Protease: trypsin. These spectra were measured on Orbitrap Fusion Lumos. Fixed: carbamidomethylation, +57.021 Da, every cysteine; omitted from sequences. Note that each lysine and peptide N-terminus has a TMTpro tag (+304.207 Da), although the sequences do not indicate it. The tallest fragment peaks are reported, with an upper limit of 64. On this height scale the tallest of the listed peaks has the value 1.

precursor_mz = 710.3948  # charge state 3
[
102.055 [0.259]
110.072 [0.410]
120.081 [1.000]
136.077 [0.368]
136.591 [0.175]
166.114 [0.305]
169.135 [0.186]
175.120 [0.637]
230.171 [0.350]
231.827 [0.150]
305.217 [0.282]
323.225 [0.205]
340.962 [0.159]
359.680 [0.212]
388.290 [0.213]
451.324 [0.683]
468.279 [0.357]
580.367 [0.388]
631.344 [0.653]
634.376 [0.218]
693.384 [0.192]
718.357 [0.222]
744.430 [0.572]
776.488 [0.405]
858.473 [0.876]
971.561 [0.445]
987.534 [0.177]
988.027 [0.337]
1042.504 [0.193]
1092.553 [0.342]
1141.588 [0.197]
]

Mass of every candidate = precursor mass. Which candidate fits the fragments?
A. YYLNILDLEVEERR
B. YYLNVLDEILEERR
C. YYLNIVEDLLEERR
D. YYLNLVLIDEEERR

Option D: YYLNLVLIDEEERR. Matched b and y fragment ions: 8 for A, 7 for B, 8 for C and 10 for D.

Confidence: high, 99%
Interpreted peaks:
102.055,E immonium
136.077,Y immonium
166.114,y2++
175.120,y1+
305.217,cleaved tag
359.680,y5++
468.279,b1+
631.344,b2+
693.384,y11++
718.357,y5+
744.430,b3+
858.473,b4+
971.561,b5+
1141.588,y9-NH3+